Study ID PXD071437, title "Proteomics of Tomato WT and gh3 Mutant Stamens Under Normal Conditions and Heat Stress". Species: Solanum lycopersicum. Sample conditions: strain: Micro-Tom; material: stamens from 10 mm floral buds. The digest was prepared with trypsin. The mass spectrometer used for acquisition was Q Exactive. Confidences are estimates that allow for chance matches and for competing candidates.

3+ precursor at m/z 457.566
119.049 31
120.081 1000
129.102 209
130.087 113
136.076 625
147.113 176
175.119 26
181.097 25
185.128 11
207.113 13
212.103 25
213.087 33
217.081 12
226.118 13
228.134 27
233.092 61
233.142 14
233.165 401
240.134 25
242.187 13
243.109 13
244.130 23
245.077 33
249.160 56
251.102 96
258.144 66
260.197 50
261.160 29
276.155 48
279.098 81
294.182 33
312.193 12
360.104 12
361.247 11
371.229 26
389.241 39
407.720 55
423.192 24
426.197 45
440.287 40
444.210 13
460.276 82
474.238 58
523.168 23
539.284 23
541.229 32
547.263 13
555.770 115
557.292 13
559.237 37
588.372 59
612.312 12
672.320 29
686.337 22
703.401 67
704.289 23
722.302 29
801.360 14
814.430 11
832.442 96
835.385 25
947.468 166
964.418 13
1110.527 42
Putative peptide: FIYDEDKALEK, probability 0.99
Mods: none
Share of listed intensity explained: 82%
Stretches of unproven order: none
Peaks accounted for:
147.113: y1
276.155: y2
389.241: y3
460.276: y4
588.372: y5
703.401: y6
832.442: y7
947.468: y8
474.238: y8(2+)
1110.527: y9
555.770: y9(2+)
612.312: y10(2+)
261.160: b2
129.102: y1-18
130.087: y1-17
258.144: y2-18
371.229: y3-18
814.430: y7-18
407.720: y7-18(2+)
233.165: a2
185.128: internal AL
217.081: internal DE-28
244.130: internal DK
245.077: internal DE
251.102: internal YD-28
279.098: internal YD
360.104: internal DED
444.210: internal EDKA
523.168: internal YDED
120.081: Imm-F
136.076: Imm-Y